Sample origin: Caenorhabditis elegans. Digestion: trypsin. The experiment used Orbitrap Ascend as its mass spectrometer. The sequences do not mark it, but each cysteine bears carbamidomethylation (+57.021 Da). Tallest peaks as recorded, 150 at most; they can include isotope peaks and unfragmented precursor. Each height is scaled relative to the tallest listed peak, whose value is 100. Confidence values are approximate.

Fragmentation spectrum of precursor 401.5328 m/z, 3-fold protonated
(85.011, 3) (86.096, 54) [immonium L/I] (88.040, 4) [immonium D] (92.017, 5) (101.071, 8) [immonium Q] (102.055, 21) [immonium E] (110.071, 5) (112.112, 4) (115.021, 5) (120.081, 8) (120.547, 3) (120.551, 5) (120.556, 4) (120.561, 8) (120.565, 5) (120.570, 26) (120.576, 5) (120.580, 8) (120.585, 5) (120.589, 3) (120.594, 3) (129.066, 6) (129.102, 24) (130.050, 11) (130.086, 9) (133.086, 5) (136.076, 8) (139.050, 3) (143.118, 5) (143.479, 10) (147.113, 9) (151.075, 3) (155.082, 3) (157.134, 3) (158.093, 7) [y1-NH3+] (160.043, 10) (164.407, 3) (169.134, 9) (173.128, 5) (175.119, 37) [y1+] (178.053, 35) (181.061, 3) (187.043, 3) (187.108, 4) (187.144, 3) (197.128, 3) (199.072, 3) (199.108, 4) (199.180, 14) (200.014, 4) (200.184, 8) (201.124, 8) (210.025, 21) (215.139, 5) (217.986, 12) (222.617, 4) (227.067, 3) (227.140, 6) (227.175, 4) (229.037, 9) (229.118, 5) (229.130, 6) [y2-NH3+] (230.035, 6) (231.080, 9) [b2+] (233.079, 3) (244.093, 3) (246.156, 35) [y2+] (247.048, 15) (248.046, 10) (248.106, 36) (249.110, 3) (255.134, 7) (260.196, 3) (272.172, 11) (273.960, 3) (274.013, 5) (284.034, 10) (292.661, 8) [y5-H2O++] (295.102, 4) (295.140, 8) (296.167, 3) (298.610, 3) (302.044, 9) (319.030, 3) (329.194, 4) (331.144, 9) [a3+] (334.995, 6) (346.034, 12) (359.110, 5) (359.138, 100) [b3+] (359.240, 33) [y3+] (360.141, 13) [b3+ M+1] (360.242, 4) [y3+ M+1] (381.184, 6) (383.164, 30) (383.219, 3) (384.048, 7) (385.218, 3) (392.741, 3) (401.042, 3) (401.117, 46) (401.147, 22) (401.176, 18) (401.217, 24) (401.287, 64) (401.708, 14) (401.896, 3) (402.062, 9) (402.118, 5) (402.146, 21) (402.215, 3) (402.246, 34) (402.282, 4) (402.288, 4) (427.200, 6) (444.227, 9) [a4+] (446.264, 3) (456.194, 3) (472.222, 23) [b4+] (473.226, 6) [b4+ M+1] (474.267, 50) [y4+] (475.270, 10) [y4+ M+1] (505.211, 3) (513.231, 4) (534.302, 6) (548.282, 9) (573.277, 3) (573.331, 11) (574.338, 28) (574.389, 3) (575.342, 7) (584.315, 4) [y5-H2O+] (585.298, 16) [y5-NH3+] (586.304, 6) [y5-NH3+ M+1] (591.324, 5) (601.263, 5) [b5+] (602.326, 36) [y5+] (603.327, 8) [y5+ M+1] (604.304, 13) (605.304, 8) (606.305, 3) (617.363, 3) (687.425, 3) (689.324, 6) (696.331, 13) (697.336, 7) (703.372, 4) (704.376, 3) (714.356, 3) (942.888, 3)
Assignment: (ac)-MGQLEQDIAR
Assignment confidence: probable
Modifications: acetylation on the N-terminus; Chemical formula: C49H83N15O18S; Matched intensity: 33%; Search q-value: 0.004; Organism: Caenorhabditis elegans; Observed mass: 1201.577 Da; Stretches of unproven order: M1-G2